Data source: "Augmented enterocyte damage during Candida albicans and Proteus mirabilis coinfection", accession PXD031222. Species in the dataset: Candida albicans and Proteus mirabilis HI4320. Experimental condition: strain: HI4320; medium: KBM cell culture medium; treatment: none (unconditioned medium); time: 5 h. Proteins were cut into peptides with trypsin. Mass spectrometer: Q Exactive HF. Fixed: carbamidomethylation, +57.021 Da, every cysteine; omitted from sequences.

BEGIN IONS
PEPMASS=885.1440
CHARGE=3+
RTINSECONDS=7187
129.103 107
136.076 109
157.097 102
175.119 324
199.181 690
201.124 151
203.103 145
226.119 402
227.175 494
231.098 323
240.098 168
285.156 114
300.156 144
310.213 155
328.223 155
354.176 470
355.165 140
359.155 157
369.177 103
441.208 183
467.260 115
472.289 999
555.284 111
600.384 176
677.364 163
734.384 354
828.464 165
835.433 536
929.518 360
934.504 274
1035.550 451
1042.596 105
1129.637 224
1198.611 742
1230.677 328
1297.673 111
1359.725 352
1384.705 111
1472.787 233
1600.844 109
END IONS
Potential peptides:
1. LLTEQGVSPQQLETSLTNNKPSLR | 0.99
Modified residues: none; Elemental formula: C113H193N33O40; Matched intensity: 71%; Bond coverage: 13 of 23; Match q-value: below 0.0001; From protein: D-2-hydroxyglutarate dehydrogenase (PMI1419, B4EX54); Location: 620-643; Neutral mass: 2652.410 Da
Ion assignments: 129.103 int. GV-CO, 157.097 int. GV, 175.119 y1, 199.181 a2, 201.124 int. SL, 203.103 int. TE-CO, 226.119 int. PQ, 227.175 b2, 231.098 int. TE, 285.156 int. QGV, 310.213 b3-H2O, 328.223 b3, 354.176 int. PQQ, 359.155 int. TEQ, 441.208 int. SPQQ, 467.260 int. PQQL, 472.289 y4, 600.384 y5, 828.464 y7, 929.518 y8, 1035.550 b10-H2O, 1042.596 y9, 1129.637 y10, 1230.677 y11, 1359.725 y12, 1472.787 y13, 1600.844 y14